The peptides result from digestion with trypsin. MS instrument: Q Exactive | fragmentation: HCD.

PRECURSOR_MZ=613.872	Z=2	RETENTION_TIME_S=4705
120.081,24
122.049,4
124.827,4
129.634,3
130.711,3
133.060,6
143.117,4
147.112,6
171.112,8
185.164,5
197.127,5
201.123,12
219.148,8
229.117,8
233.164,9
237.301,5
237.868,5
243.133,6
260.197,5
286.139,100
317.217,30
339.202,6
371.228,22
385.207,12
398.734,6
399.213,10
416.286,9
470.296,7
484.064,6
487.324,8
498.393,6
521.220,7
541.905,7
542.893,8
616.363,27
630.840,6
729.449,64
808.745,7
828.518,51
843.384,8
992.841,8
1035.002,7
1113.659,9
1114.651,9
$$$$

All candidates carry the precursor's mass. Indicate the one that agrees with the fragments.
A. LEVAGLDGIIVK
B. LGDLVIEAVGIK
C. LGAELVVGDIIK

LGDLVIEAVGIK, option B.

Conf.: 99%
Annotation: 143.117 -> a2; 147.112 -> y1; 171.112 -> b2; 201.123 -> int(DL-CO); 229.117 -> int(DL); 243.133 -> int(IE); 260.197 -> y2; 286.139 -> b3; 317.217 -> y3; 385.207 -> int(GDLV); 416.286 -> y4; 470.296 -> y5-NH3; 487.324 -> y5; 616.363 -> y6; 729.449 -> y7; 828.518 -> y8; 1113.659 -> y11